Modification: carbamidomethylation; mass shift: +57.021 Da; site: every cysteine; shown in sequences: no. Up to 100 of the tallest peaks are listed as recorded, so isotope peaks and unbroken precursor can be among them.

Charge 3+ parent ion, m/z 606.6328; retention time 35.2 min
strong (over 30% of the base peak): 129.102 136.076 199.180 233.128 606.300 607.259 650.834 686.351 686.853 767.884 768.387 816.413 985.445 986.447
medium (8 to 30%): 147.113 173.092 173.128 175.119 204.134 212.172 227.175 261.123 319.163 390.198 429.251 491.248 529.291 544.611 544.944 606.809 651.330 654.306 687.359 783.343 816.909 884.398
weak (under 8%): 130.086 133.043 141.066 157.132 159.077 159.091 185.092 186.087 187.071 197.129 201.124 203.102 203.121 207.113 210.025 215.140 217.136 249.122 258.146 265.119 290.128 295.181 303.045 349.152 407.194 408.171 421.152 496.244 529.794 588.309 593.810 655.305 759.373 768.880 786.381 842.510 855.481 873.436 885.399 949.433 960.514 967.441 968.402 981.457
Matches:
  ADPYANEAELRPGTASR, probability 0.99
Mods: none
Calculated mass: 1816.8704 Da
Share of listed intensity explained: 41%
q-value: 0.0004
Observed mass: 1816.877 Da
Residues whose order the peaks leave open: A1-D2, A8-E9, L10-R11, P12-S16
What each peak is:
  175.119 y1
  588.309 y6
  429.251 y8^2
  529.291 y10^2
  593.810 y11^2
  650.834 y12^2
  686.351 y13^2
  767.884 y14^2
  816.413 y15^2
  544.611 y15^3
  187.071 b2
  759.373 y14-NH3^2
  159.077 a2
  349.152 internal YAN
  136.076 imm Y
  529.794 y10^2 iso1
  544.944 y15^3 iso1
  686.853 y13^2 iso1
  687.359 y13^2 iso2
  768.387 y14^2 iso1
  816.909 y15^2 iso1
Likely co-fragmented peptide: LITTEYTADGK (2+), giving y1 147.113, y2 204.134, b2 227.175, y3 319.163, y4 390.198, y5 491.248, y6 654.306, y8 884.398, y9 985.445

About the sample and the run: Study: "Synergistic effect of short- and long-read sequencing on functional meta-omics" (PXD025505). Experimental condition: organism: human gut metagenome; material: feces; clinical group: healthy; extract: protein fraction from sequential DNA/RNA/protein extraction, in-gel tryptic digest. Digested with trypsin. MS/MS acquired on Q Exactive HF.